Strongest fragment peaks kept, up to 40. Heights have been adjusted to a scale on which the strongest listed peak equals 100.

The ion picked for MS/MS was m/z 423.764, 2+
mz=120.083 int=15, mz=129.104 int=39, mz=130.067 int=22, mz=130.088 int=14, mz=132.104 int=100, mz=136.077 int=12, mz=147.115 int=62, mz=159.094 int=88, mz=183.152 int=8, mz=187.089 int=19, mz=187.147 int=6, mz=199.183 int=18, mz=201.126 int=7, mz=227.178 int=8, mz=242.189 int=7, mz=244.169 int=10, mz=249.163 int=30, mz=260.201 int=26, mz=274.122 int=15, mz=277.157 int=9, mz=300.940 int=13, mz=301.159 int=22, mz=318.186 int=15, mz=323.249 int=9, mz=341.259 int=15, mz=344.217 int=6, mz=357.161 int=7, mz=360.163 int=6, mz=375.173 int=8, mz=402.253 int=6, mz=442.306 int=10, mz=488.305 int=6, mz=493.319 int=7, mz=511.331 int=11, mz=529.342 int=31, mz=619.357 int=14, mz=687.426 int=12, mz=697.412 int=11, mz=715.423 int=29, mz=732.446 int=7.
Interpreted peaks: y1 (132.104) | immonium W (159.094) | b5 (529.342) | b6 (715.423) | internal SW (274.122) | b3 (341.259) | y2 (318.186) | a6 (687.426) | b5-H2O (511.331) | b6-H2O (697.412) | b4 (442.306) | b3-H2O (323.249) | internal TSW (375.173) | b2 (242.189) | internal TSW-H2O (357.161) | internal VT (201.126)
Proposed sequence: KLVTSWL
Confidence: high
Modifications: none
Elemental formula: C41H67N9O10
Calculated mass: 845.5011 Da
Neutral mass: 845.513 Da
Residues whose order the peaks leave open: K1-L2

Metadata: Recorded for this sample: material: bacterial cells; medium: meat simulation medium; time: exponential growth phase. Digestion protease: trypsin. Peptides were fragmented with HCD and the spectra were recorded on Q Exactive HF-X.